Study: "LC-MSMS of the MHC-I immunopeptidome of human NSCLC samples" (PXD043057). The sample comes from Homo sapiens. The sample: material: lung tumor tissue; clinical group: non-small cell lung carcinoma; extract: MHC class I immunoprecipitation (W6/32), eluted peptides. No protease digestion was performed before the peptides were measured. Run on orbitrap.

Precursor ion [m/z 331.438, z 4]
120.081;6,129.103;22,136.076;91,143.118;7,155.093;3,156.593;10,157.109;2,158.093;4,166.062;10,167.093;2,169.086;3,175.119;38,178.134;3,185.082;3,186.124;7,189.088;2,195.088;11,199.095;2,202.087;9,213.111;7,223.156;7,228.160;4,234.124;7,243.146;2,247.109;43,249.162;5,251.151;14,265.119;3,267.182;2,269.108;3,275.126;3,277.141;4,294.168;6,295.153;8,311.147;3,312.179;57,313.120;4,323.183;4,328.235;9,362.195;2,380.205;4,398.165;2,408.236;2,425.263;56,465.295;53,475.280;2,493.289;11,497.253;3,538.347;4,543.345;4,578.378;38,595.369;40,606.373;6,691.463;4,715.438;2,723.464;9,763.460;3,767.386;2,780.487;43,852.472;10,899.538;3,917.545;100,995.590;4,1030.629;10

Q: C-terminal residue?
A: That is arginine (R).

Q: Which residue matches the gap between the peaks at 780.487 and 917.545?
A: Gap of 137.058 observed, consistent with residue mass 137.059 for histidine (H).

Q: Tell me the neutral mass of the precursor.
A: The m/z less the proton mass (1.00728), all multiplied by 4, is 1321.723 Da.

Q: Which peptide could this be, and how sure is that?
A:
#1 EYLHGKGIIHR - 99%

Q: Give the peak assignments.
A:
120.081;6 [n/a],129.103;22 [n/a],136.076;91 [immonium Y],143.118;7 [n/a],155.093;3 [n/a],156.593;10 [y2^2],157.109;2 [y1-H2O],158.093;4 [y1-NH3],166.062;10 [n/a],167.093;2 [HG-CO internal],169.086;3 [n/a],175.119;38 [y1],178.134;3 [n/a],185.082;3 [n/a],186.124;7 [GK internal],189.088;2 [n/a],195.088;11 [HG internal],199.095;2 [n/a],202.087;9 [n/a],213.111;7 [n/a],223.156;7 [LH-CO internal],228.160;4 [n/a],234.124;7 [n/a],243.146;2 [GKG internal],247.109;43 [n/a],249.162;5 [n/a],251.151;14 [LH internal],265.119;3 [a2],267.182;2 [n/a],269.108;3 [n/a],275.126;3 [n/a],277.141;4 [n/a],294.168;6 [y2-H2O],295.153;8 [y2-NH3],311.147;3 [n/a],312.179;57 [y2],313.120;4 [n/a],323.183;4 [HGK internal],328.235;9 [n/a],362.195;2 [n/a],380.205;4 [HGKG internal],398.165;2 [n/a],408.236;2 [y3-NH3],425.263;56 [y3],465.295;53 [n/a],475.280;2 [n/a],493.289;11 [n/a],497.253;3 [n/a],538.347;4 [y4],543.345;4 [n/a],578.378;38 [n/a],595.369;40 [y5],606.373;6 [n/a],691.463;4 [n/a],715.438;2 [n/a],723.464;9 [y6],763.460;3 [y7-NH3],767.386;2 [b7-H2O],780.487;43 [y7],852.472;10 [n/a],899.538;3 [n/a],917.545;100 [y8],995.590;4 [n/a],1030.629;10 [y9]